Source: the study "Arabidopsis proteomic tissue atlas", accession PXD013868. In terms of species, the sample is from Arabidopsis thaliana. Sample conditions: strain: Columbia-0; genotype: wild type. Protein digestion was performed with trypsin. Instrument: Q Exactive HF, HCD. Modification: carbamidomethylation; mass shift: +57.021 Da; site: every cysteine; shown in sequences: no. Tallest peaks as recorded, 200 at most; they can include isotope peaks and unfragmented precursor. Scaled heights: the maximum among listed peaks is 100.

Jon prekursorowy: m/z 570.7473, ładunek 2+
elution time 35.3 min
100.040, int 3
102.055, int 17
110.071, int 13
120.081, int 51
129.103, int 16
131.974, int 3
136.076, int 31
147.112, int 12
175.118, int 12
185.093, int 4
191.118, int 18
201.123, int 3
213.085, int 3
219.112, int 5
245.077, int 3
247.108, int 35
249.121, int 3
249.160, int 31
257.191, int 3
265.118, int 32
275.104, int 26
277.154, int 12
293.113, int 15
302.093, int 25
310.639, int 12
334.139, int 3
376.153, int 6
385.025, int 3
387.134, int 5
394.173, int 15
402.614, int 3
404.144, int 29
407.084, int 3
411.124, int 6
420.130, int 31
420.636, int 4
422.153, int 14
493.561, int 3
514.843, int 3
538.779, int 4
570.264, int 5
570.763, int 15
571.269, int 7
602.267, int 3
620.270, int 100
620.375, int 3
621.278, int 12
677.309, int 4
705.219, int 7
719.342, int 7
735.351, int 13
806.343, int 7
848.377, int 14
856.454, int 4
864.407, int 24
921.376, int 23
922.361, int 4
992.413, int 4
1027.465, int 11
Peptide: EYEVPECSK
Confidence in the match: 99%
Elemental formula: C48H73N11O19S
Calculated monoisotopic mass: 1139.4805 Da
Intensity explained: 46%
Cleavages seen: 5 of 8
Measured neutral mass: 1139.480 Da
Order not fixed by the main ion series: E1-Y2, P5-E6, C7-S8
Fragment matches: 102.06: a(1)+, 129.10: y(1)-H2O+, 136.08: Y immonium, 147.11: y(1)+, 265.12: a(2)+, 275.10: b(2)-H2O+, 293.11: b(2)+, 310.64: y(5)++, 387.13: internal PEC, 394.17: y(3)+, 404.14: b(3)-H2O+, 422.15: b(3)+, 602.27: y(5)-H2O+, 620.27: y(5)+, 621.28: y(5)+ isotope, 719.34: y(6)+, 848.38: y(7)+